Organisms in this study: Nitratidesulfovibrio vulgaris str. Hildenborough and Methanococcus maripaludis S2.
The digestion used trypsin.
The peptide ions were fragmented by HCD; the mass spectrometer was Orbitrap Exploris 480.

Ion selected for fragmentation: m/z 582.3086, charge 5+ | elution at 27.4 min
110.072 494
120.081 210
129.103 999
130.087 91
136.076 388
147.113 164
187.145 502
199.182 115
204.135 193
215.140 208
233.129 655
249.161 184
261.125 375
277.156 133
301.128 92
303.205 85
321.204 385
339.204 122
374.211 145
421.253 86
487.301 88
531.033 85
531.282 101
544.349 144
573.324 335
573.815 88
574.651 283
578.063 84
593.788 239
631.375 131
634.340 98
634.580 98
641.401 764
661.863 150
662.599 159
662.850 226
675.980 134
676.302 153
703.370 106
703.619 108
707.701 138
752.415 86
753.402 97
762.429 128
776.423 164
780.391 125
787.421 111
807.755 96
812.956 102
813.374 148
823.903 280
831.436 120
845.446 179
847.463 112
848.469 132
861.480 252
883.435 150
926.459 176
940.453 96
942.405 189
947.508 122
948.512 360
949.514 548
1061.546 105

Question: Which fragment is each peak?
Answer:
147.113,y1 +K
204.135,y2 +G
303.205,y3 +V
544.349,y6 +GLA
641.401,y7 +P
321.204,y7(2+)
631.375,y12(2+)
421.253,y12(3+)
762.429,y14(2+) +FD
812.956,y15(2+) +T
861.480,y16(2+) +P
574.651,y16(3+)
707.701,y19(3+) +HFD
753.402,y20(3+) +H
807.755,y21(3+) +Y
845.446,y22(3+) +L
261.125,b2 +PY
374.211,b3 +L
487.301,b4 +L
787.421,b6 +YH
593.788,b9(2+) +HFD
823.903,b13(2+)
675.980,b16(3+) +HQN
129.103,y1-18
130.087,y1-17
233.129,a2
249.161,internal YL-28
277.156,internal YL
339.204,internal PGLA
110.072,immonium H
120.081,immonium F
136.076,immonium Y

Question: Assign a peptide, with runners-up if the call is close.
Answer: PYLLYHHFDPTFDHQNLKPGLAVGK (0.99)

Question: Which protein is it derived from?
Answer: DUF342 domain-containing protein (DVU_1448, Q72C36, Nitratidesulfovibrio vulgaris), residues 2 to 26.

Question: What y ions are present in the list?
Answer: y1, y2, y3, y6, y7, y12, y14, y15, y16, y19, y20, y21 and y22.